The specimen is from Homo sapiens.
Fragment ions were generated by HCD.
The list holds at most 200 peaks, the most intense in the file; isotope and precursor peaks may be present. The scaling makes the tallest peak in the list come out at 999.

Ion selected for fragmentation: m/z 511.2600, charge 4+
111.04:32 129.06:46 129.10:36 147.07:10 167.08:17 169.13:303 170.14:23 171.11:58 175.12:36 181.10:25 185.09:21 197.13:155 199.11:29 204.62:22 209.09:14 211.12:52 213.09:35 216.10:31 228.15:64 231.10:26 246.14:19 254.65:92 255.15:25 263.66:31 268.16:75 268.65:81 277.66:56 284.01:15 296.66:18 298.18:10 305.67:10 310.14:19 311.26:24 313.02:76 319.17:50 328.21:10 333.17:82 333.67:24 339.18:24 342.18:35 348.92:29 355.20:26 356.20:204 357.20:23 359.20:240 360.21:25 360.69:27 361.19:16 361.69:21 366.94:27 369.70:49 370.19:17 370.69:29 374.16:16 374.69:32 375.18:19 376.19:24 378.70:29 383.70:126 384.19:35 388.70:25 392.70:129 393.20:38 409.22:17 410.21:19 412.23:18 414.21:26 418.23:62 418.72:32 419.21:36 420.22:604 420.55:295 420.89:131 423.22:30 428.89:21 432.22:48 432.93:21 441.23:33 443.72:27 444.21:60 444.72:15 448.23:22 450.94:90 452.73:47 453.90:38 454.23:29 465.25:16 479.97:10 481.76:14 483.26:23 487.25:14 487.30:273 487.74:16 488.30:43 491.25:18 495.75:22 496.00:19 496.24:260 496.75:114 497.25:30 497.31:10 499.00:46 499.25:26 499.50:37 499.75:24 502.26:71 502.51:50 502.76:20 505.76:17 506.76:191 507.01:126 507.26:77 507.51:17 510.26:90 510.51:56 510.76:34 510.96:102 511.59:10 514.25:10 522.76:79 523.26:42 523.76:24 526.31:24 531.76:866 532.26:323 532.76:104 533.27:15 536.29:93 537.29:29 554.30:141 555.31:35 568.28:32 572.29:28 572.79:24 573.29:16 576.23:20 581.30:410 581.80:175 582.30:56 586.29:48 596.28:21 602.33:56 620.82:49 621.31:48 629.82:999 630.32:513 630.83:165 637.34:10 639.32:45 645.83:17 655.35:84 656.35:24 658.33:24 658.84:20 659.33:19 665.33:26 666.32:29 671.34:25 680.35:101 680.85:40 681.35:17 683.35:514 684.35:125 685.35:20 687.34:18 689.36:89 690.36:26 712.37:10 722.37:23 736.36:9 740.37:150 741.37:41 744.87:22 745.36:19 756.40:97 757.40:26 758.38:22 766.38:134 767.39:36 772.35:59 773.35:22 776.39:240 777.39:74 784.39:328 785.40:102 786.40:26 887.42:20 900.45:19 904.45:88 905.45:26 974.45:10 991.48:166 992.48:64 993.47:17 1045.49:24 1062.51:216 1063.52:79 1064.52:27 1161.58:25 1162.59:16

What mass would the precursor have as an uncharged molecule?
Taking the proton mass 1.00728 off the m/z and then multiplying by 4 gives 2041.011 Da.

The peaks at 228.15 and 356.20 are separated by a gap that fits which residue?
Gap of 128.05 observed, consistent with residue mass 128.06 for glutamine (Q).

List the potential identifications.
ARQPTETPVASQSSDKPSR
Match confidence: 99%
Not ruled out: none

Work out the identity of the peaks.
167.08 int. PS-H2O, 169.13 int. PV-CO, 170.14 int. PV-CO M+1, 171.11 int. VA, 175.12 y1, 181.10 int. PT-H2O, 185.09 int. PS, 197.13 int. PV, 199.11 int. PT, 211.12 b2-NH3, 213.09 int. TE-H2O, 216.10 int. SQ, 228.15 b2, 231.10 int. TE, 268.16 int. PVA, 268.65 b5-H2O++, 277.66 b5++, 298.18 int. TPV, 328.21 a3, 333.17 b6-H2O++, 333.67 b6-H2O++ M+1, 339.18 b3-NH3, 342.18 b6++, 355.20 int. PVAS, 356.20 b3, 357.20 b3 M+1, 359.20 y3, 360.21 y3 M+1, 374.16 int. ASQS, 383.70 b7-H2O++, 384.19 b7-H2O++ M+1, 388.70 y7++, 392.70 b7++, 393.20 b7++ M+1, 420.22 y12+++, 420.55 y12+++ M+1, 420.89 y12+++ M+2, 432.22 b8-H2O++, 441.23 b8++, 443.72 y8-H2O++, 444.21 y8-NH3++, 444.72 y8-NH3++ M+1, 452.73 y8++, 453.90 y13+++, 454.23 y13+++ M+1, 481.76 b9-H2O++, 483.26 int. PVASQ, 487.30 y4, 488.30 y4 M+1, 496.24 y9++, 496.75 y9++ M+1, 497.25 y9++ M+2, 506.76 p-H2O++++, 507.01 p-NH3++++, 507.26 p-NH3++++ M+1, 507.51 p-NH3++++ M+2, 522.76 y10-H2O++, 523.26 y10-H2O++ M+1, 523.76 y10-H2O++ M+2, 526.31 a5, 531.76 y10++, 532.26 y10++ M+1, 532.76 y10++ M+2, 533.27 y10++ M+3, 536.29 b5-H2O, 554.30 b5, 555.31 b5 M+1, 572.29 y11-H2O++, 572.79 y11-H2O++ M+1, 581.30 y11++, 581.80 y11++ M+1, 582.30 y11++ M+2, 602.33 y5, 620.82 y12-H2O++, 629.82 y12++, 630.32 y12++ M+1, 630.83 y12++ M+2, 655.35 a6, 656.35 a6 M+1, 665.33 b6-H2O, 666.32 b6-NH3, 680.35 y13++, 680.85 y13++ M+1, 681.35 y13++ M+2, 683.35 b6, 684.35 b6 M+1, 685.35 b6 M+2, 689.36 y6, 690.36 y6 M+1, 744.87 y14++, 756.40 a7, 757.40 a7 M+1, 758.38 y7-H2O, 766.38 b7-H2O, 767.39 b7-H2O M+1, 776.39 y7, 777.39 y7 M+1, 784.39 b7, 785.40 b7 M+1, 786.40 b7 M+2, 887.42 y8-NH3, 904.45 y8, 905.45 y8 M+1, 974.45 y9-NH3, 991.48 y9, 992.48 y9 M+1, 1045.49 y10-NH3, 1062.51 y10, 1063.52 y10 M+1, 1064.52 y10 M+2, 1161.58 y11, 1162.59 y11 M+1